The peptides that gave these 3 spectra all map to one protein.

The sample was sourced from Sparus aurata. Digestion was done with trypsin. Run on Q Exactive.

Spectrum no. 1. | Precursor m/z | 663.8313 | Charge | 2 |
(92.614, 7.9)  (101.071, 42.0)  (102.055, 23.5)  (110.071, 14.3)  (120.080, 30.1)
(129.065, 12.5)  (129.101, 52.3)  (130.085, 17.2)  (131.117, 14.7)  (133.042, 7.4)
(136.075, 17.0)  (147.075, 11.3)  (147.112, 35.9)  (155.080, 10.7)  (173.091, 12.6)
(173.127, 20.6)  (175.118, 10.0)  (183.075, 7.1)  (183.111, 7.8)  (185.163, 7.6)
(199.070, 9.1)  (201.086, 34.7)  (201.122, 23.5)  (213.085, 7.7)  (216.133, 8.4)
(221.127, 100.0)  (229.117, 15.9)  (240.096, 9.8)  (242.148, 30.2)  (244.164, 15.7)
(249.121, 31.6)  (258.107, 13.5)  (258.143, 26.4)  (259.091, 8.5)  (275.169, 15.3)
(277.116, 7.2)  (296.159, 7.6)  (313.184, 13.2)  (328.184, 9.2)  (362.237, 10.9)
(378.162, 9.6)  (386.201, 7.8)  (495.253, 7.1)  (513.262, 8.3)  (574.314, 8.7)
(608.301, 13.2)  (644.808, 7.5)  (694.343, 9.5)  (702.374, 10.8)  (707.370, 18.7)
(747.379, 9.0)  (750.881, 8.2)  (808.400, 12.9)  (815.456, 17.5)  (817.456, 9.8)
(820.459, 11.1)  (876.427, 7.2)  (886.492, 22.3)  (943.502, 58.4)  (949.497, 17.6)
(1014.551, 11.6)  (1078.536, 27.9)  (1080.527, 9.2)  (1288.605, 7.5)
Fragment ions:
ion	m/z
a2	221.127
y1-H2O	129.101
y1	147.112
b2	249.121
imm. F	120.080
y9	1078.536
imm. E	102.055
y6	707.370
y8	949.497
y1-NH3	130.085
y5	608.301
y7	820.459
y3	362.237
b3	378.162
Sequences that fit: {"TFEEIVMDSKK": "99%"}
Probably co-isolated: EAIQAIQAEVQK, charge 2, m/z 664.37; its peaks: b2 201.086, y2 275.169, b5 513.262, y5 574.314, y6 702.374, y7 815.456, y8 886.492, y9 1014.551

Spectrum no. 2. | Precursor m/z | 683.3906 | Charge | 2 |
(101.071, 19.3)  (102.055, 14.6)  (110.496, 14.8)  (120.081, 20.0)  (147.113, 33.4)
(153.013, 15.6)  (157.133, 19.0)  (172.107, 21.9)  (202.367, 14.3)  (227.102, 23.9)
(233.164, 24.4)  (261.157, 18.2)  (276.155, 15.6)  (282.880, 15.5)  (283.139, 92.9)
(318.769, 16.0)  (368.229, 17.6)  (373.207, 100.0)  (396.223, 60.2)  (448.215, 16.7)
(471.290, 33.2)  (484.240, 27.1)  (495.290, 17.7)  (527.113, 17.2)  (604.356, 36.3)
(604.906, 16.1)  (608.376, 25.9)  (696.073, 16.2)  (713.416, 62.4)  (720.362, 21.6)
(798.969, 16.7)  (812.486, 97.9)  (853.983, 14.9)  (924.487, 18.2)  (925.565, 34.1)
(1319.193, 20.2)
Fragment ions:
ion	m/z
y3	373.207
y7	812.486
PGQ internal	283.139
y6	713.416
PGQI internal	396.223
y11++	604.356
y8	925.565
y1	147.113
y4-NH3	484.240
PGQIVI internal	608.376
imm. Q	101.071
PGQIV internal	495.290
y2	276.155
imm. E	102.055
Sequences that fit: {"ASPGQIVIVQPEK": "99%"}

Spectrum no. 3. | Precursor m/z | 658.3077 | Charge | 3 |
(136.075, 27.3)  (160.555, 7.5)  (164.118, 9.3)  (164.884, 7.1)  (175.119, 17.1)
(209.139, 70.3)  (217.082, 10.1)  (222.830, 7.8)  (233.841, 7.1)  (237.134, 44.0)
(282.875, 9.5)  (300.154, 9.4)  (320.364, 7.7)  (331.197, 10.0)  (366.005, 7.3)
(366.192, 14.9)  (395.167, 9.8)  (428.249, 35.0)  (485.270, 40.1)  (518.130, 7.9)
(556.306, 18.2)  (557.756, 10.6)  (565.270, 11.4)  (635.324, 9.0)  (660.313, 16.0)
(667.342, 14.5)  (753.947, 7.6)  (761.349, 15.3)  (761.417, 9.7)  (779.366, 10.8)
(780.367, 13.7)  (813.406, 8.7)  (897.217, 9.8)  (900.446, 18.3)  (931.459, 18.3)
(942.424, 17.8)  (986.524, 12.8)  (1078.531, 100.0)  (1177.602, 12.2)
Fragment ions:
ion	m/z
y5	485.270
y4	428.249
imm. Y	136.075
y9	900.446
y6	556.306
b8	942.424
b7-H2O	761.349
y7-NH3	667.342
b5	565.270
b7	779.366
y3	331.197
b3	395.167
y8	813.406
Sequences that fit: {"EQHGIVDYMSEQAGPPSK": "99%"}
Probably co-isolated: HVFASLPQMER, charge 2, m/z 657.83; its peaks: y1 175.119, b2 237.134, y5 660.313, y8 931.459, y9 1078.531, y10 1177.602

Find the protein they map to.
Protein disulfide-isomerase A4 (PDIA4, A0A671WKI0).

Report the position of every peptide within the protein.
EQHGIVDYMSEQAGPPSK (266-283), ASPGQIVIVQPEK (345-357), TFEEIVMDSKK (529-539).

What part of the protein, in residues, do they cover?
Covered residues: 42/640 (7%).